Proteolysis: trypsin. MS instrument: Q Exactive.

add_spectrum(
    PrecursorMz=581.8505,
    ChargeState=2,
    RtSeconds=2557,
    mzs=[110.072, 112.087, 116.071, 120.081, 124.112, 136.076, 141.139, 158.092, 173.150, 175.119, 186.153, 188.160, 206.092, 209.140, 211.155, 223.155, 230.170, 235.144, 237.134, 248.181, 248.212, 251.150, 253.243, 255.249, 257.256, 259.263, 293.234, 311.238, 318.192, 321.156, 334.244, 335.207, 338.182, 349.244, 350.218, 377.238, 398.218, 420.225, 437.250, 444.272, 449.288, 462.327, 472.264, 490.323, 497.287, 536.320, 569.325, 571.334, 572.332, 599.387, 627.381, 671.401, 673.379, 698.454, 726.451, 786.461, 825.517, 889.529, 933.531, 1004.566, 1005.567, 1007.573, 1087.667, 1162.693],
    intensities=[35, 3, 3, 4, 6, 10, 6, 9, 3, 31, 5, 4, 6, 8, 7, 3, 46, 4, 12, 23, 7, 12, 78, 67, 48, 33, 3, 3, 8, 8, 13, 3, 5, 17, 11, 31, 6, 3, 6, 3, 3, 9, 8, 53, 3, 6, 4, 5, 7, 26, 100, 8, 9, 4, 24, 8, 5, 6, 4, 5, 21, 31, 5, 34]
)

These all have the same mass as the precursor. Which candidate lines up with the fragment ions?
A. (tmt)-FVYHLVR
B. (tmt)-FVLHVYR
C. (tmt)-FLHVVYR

Answer: C

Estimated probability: 0.99
Ion assignments: y1 175.119 | y2 338.182 | y3 437.250 | y4 536.320 | y5 673.379 | y6 786.461 | b1 377.238 | b2 490.323 | b3 627.381 | b4 726.451 | b5 825.517 | y1-NH3 158.092 | y2-NH3 321.156 | y3-NH3 420.225 | a1 349.244 | a2 462.327 | a3 599.387 | a4 698.454 | precursor 1162.693 | internal HV-CO 209.140 | internal LH-CO 223.155 | internal HV 237.134 | internal LH 251.150 | internal LHV 350.218 | internal LHVV 449.288 | immonium H 110.072 | immonium R-NH3 112.087 | immonium F 120.081 | immonium Y 136.076 | intact tag 230.170